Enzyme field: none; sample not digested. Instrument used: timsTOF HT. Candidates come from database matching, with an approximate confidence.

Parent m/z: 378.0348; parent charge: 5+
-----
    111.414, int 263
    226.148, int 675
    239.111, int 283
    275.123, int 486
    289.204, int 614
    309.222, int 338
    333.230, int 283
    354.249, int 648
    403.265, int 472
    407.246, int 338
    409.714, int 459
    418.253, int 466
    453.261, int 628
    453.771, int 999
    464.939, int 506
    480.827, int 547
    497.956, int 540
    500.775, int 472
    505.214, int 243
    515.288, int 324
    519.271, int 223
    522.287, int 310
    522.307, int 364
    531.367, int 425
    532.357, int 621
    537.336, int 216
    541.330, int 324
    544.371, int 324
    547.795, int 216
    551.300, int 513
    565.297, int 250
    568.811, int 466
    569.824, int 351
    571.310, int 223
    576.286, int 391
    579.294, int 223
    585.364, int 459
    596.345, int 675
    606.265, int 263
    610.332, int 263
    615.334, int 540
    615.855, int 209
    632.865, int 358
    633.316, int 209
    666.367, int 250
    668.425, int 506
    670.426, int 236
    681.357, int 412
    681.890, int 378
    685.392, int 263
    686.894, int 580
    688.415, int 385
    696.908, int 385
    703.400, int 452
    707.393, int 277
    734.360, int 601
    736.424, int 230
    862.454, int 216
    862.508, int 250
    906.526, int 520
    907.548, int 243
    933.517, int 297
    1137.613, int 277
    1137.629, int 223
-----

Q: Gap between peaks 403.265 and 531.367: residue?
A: The observed gap, 128.102, agrees with the residue mass of lysine (K), 128.095.

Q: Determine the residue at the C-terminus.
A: Lysine (K)

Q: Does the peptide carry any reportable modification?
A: No modifications to list.

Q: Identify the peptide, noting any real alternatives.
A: AVLLPKKTETHHKAKGK 99%

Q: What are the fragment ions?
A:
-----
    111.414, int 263 y(3)³⁺
    226.148, int 675 unassigned
    239.111, int 283 unassigned
    275.123, int 486 unassigned
    289.204, int 614 unassigned
    309.222, int 338 unassigned
    333.230, int 283 unassigned
    354.249, int 648 int PKK
    403.265, int 472 y(4)
    407.246, int 338 unassigned
    409.714, int 459 unassigned
    418.253, int 466 unassigned
    453.261, int 628 unassigned
    453.771, int 999 y(8)²⁺
    464.939, int 506 y(12)³⁺
    480.827, int 547 unassigned
    497.956, int 540 unassigned
    500.775, int 472 unassigned
    505.214, int 243 int ETHH
    515.288, int 324 unassigned
    519.271, int 223 unassigned
    522.287, int 310 unassigned
    522.307, int 364 unassigned
    531.367, int 425 y(5)
    532.357, int 621 unassigned
    537.336, int 216 unassigned
    541.330, int 324 b(10)²⁺
    544.371, int 324 unassigned
    547.795, int 216 unassigned
    551.300, int 513 unassigned
    565.297, int 250 unassigned
    568.811, int 466 y(10)²⁺
    569.824, int 351 unassigned
    571.310, int 223 unassigned
    576.286, int 391 unassigned
    579.294, int 223 unassigned
    585.364, int 459 unassigned
    596.345, int 675 unassigned
    606.265, int 263 unassigned
    610.332, int 263 unassigned
    615.334, int 540 unassigned
    615.855, int 209 unassigned
    632.865, int 358 y(11)²⁺
    633.316, int 209 unassigned
    666.367, int 250 unassigned
    668.425, int 506 y(6)
    670.426, int 236 unassigned
    681.357, int 412 unassigned
    681.890, int 378 unassigned
    685.392, int 263 int PKKTET
    686.894, int 580 unassigned
    688.415, int 385 unassigned
    696.908, int 385 y(12)²⁺
    703.400, int 452 unassigned
    707.393, int 277 unassigned
    734.360, int 601 unassigned
    736.424, int 230 y(13)-H2O²⁺
    862.454, int 216 unassigned
    862.508, int 250 unassigned
    906.526, int 520 y(8)
    907.548, int 243 unassigned
    933.517, int 297 unassigned
    1137.613, int 277 unassigned
    1137.629, int 223 unassigned
-----